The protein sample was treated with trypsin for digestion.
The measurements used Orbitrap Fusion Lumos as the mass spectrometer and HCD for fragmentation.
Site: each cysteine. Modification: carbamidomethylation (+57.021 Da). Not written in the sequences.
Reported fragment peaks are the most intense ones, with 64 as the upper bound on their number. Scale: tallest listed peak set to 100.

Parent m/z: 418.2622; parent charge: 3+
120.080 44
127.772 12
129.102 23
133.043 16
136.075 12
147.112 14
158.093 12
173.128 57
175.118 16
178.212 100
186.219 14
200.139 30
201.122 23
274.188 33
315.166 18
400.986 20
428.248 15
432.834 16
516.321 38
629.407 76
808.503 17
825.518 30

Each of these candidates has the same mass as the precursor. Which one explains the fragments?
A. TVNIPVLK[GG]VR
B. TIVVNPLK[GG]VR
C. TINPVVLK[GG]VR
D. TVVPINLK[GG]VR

Option A. Matches among the b and y ions: 8 for A, 4 for B, 4 for C and 5 for D.

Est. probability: 99%
Annotated peaks: 158.093 is y1-NH3+, 173.128 is a2+, 175.118 is y1+, 201.122 is b2+, 274.188 is y2+, 315.166 is b3+, 428.248 is b4+, 516.321 is y3+, 629.407 is y4+, 808.503 is y6-NH3+, 825.518 is y6+